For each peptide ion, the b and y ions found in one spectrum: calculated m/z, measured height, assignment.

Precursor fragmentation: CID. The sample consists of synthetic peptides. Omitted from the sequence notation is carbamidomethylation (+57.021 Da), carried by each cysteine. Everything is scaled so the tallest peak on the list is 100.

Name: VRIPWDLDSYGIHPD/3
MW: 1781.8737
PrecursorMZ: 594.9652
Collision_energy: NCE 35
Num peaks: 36
185.134 4 b3++
231.098 21 y2
256.177 4 b2
326.700 4 b5++
351.166 7 y6++
368.156 28 y3
369.261 13 b3
384.214 12 b6++
394.682 9 y7++
440.756 53 b7++
452.196 10 y8++
466.314 9 b4
481.241 22 y4
498.269 31 b8++
508.738 13 y9++
538.262 100 y5
541.785 37 b9++
566.251 99 y10++
623.317 19 b10++
651.828 19 b11++
652.393 38 b5
659.291 3 y11++
701.325 22 y6
707.817 9 y12++
708.370 79 b12++
764.359 12 y13++
767.420 31 b6
776.899 16 b13++
788.357 21 y7
825.425 25 b14++
842.410 4 y14++
880.504 9 b7
903.384 19 y8
995.531 4 b8
1016.468 3 y9
1082.563 1 b9

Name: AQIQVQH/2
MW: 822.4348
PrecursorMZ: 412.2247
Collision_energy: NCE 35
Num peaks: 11
156.077 4 y1
200.103 57 b2
284.135 4 y2
313.187 23 b3
376.706 7 y6++
383.204 18 y3
441.246 5 b4
511.262 38 y4
540.314 5 b5
624.346 100 y5
668.373 3 b6

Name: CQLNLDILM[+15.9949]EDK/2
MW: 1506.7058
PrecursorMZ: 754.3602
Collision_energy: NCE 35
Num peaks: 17
289.096 27 b2
391.182 18 y3
402.181 36 b3
516.224 18 b4
538.218 36 y4
629.308 18 b5
651.302 55 y5
744.334 9 b6
764.386 27 y6
857.419 18 b7
879.413 91 y7
970.503 18 b8
992.497 45 y8
1106.540 100 y9
1117.538 9 b9
1219.624 64 y10
1361.608 18 b11

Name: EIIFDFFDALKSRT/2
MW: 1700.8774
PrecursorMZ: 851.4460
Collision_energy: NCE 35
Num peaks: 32
243.134 2 b2
276.167 2 y2
356.218 5 b3
363.199 17 y3
395.725 1 y7++
469.259 1 y8++
491.294 23 y4
503.286 3 b4
542.793 21 y9++
600.306 18 y10++
604.378 15 y5
618.313 8 b5
670.350 7 b11++
673.841 61 y11++
675.415 60 y6
713.866 1 b12++
730.383 100 y12++
765.382 12 b6
786.925 16 y13++
790.442 35 y7
791.917 75 b13++
912.450 5 b7
937.510 42 y8
1027.477 11 b8
1084.579 64 y9
1098.514 10 b9
1199.605 45 y10
1211.598 8 b10
1339.693 2 b11
1346.674 37 y11
1426.725 4 b12
1459.758 10 y12

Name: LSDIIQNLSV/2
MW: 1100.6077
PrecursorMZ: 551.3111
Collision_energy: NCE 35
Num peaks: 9
201.123 10 b2
205.118 82 y2
318.202 25 y3
429.234 1 b4
432.245 2 y4
542.318 32 b5
784.420 41 b7
897.504 100 b8
984.536 7 b9

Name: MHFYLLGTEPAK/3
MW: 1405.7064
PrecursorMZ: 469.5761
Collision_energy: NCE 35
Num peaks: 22
269.107 4 b2
273.150 3 y5++
301.661 18 y6++
315.203 9 y3
346.665 19 b5++
358.203 32 y7++
403.207 87 b6++
414.745 2 y8++
416.175 2 b3
431.718 18 b7++
444.245 8 y4
482.241 3 b8++
545.293 14 y5
546.763 7 b9++
579.238 18 b4
595.289 2 b10++
602.314 100 y6
630.808 3 b11++
692.323 85 b5
715.398 10 y7
805.407 20 b6
862.428 1 b7

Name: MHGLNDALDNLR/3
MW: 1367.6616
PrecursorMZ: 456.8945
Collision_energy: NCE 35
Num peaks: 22
175.119 4 y1
259.140 3 y4++
269.107 1 b2
288.203 4 y2
315.682 38 y5++
326.128 2 b3
334.645 7 b6++
351.201 5 y6++
370.163 72 b7++
402.246 12 y3
426.705 54 b8++
439.212 11 b4
484.219 15 b9++
517.273 100 y4
541.240 5 b10++
553.255 4 b5
597.782 4 b11++
630.357 69 y5
668.282 9 b6
701.394 3 y6
739.319 32 b7
852.403 1 b8

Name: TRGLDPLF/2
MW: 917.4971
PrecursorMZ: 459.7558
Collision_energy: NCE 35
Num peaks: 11
166.086 44 y1
279.170 2 y2
320.674 8 b6++
376.223 27 y3
377.216 61 b7++
428.262 6 b4
491.250 5 y4
543.289 31 b5
640.341 11 b6
661.356 1 y6
753.425 100 b7

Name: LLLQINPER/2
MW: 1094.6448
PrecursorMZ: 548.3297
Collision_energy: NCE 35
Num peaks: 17
175.119 2 y1
227.175 35 b2
304.162 2 y2
340.259 18 b3
378.704 3 y6++
401.214 51 y3
435.246 100 y7++
468.318 26 b4
491.788 8 y8++
515.257 84 y4
581.402 33 b5
628.341 85 y5
695.445 25 b6
756.400 69 y6
869.484 77 y7
921.540 4 b8
982.568 3 y8

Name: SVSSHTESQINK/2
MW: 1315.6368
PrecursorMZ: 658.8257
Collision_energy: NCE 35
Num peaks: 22
261.156 13 y2
274.140 2 b3
374.240 7 y3
478.743 25 y8++
498.231 10 b5
502.298 4 y4
522.259 18 y9++
528.751 2 b10++
565.775 100 y10++
589.330 23 y5
599.278 10 b6
615.310 5 y11++
718.373 19 y6
728.321 11 b7
815.353 6 b8
819.421 48 y7
943.412 17 b9
956.480 17 y8
1043.512 8 y9
1056.496 26 b10
1130.544 18 y10
1170.539 11 b11

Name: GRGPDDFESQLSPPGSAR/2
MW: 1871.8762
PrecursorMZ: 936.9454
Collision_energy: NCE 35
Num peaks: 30
368.204 1 b4
390.210 1 y4
483.231 36 b5
487.262 3 y5
500.265 2 y10++
584.315 27 y6
598.258 80 b6
645.291 1 b12++
671.347 12 y7
693.818 1 b13++
745.326 2 b7
770.855 1 b15++
784.431 7 y8
801.873 1 y15++
830.384 2 y16++
849.890 1 b17++
874.369 21 b8
908.435 4 y17++
912.490 4 y9
961.401 2 b9
999.522 30 y10
1089.460 5 b10
1128.564 5 y11
1202.544 7 b11
1275.633 100 y12
1289.576 18 b12
1390.660 48 y13
1602.740 2 y15
1659.761 8 y16
1698.772 4 b17